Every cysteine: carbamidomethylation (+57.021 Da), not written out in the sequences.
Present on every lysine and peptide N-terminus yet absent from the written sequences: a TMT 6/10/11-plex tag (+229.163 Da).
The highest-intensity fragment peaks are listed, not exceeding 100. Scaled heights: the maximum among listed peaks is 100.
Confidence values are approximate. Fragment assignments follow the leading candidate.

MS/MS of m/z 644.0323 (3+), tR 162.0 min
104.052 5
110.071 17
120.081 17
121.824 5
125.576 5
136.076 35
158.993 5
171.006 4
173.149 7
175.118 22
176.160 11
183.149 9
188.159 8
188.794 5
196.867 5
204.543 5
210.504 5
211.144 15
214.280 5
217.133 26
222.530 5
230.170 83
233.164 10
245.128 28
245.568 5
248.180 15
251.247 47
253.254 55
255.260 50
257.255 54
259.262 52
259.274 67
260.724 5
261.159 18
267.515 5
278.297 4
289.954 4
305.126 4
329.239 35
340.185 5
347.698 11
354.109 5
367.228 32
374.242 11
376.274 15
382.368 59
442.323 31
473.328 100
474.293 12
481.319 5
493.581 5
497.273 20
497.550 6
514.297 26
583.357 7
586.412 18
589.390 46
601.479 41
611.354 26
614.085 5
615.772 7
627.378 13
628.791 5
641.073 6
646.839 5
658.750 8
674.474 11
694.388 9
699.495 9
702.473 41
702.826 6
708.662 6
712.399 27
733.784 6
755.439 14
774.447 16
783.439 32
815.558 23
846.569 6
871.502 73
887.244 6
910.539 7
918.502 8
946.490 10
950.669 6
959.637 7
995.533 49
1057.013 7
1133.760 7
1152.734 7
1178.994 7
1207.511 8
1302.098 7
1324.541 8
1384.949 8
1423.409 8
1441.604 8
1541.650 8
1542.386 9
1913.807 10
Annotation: 175.118 is y1 +R, 514.297 is y4 +PLE, 627.378 is y5 +L, 774.447 is y6 +F, 871.502 is y7 +P, 367.228 is b1 +H, 611.354 is b3 +MI, 712.399 is b4 +T, 783.439 is b5 +A, 946.490 is b6 +Y, 497.273 is y4-NH3, 694.388 is b4-H2O, 347.698 is b4-H2O++, 583.357 is a3, 755.439 is a5, 918.502 is a6, 340.185 is PLE internal, 104.052 is imm M, 110.071 is imm H, 120.081 is imm F, 136.076 is imm Y, 230.170 is tag ion
Suggested sequence: HMITAYIPFLPLER (prob. 99%)
Modifications: only the fixed ones
Chemical formula: C89[13C]4H145N20[15N]O21S
Calculated monoisotopic mass: 1929.0749 Da
Cleavages seen: 10 of 13
Source protein: Torsin (MGAL_10B059526, A0A8B6F5U3)
Protein positions: 266-279
Taxon: Mytilus galloprovincialis
Order taken from the database: M2-I3, P11-E13

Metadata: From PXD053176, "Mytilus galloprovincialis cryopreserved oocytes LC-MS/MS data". Taxonomy: Mytilus galloprovincialis. Sample conditions: material: oocytes; multiplexed conditions: seawater control, DMSO 1.5 M, ethylene glycol 1.5 M, each cryoprotectant with flash freezing or monitored slow freezing; fraction: 8. Protein digestion was performed with trypsin. Source instrument: LTQ Orbitrap Elite.